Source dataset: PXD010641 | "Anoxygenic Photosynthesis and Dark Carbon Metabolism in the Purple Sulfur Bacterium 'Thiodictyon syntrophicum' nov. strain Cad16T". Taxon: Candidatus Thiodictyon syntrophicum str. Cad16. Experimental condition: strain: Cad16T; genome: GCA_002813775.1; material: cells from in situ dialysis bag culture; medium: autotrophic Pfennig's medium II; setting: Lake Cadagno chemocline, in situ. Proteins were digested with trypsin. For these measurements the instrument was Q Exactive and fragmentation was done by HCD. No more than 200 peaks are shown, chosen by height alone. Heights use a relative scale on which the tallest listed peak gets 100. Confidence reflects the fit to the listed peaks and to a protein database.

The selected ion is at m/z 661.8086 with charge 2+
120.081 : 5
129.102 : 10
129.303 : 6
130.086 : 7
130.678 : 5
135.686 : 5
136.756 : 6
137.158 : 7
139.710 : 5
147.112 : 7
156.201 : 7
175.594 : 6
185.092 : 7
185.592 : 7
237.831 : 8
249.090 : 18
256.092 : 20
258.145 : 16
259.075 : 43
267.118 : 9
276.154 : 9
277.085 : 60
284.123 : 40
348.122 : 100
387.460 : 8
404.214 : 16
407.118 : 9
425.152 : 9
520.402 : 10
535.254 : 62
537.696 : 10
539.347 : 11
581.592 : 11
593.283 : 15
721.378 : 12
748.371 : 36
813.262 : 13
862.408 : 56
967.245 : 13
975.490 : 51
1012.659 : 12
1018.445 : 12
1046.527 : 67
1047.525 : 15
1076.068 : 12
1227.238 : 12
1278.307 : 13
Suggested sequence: M[Oxidation]EALNNVMQEK, near certain
Formula: C53H91N15O20S2 | Mass error: +1.5 ppm | Explained intensity: 68% | Backbone bonds with an ion: 8 of 10 | Precursor neutral mass: 1321.603 Da
Explained peaks:
129.10 → y1-H2O
130.09 → y1-NH3
147.11 → y1
249.09 → a2
258.15 → y2-H2O
259.08 → b2-H2O
276.15 → y2
277.09 → b2
284.12 → b3-CH4SO
348.12 → b3
404.21 → y3
535.25 → y4
748.37 → y6
862.41 → y7
975.49 → y8
1046.53 → y9
1047.53 → y9 13C